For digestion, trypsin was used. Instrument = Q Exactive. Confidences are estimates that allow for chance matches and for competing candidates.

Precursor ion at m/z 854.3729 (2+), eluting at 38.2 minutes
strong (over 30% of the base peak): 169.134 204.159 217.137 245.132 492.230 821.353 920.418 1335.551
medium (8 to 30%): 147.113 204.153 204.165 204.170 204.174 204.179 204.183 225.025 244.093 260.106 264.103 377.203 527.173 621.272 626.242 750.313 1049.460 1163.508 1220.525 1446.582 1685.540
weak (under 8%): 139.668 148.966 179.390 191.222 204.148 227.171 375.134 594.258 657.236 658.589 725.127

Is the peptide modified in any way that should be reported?
Modifications to report: none.

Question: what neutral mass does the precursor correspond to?
1706.731 Da, calculated as (m/z − 1.00728) × 2.

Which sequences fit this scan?
  IMQDGNEVAEEDTEK: confident, 99%

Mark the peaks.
[(217.137, "a2"), (821.353, "y7"), (1335.551, "y12"), (920.418, "y8"), (245.132, "b2"), (492.230, "y4"), (1220.525, "y11"), (377.203, "y3"), (260.106, "int. MQ"), (244.093, "int. QD"), (750.313, "y6"), (621.272, "y5"), (1446.582, "y13-NH3"), (147.113, "y1"), (1049.460, "y9"), (1163.508, "y10"), (375.134, "int. MQD")]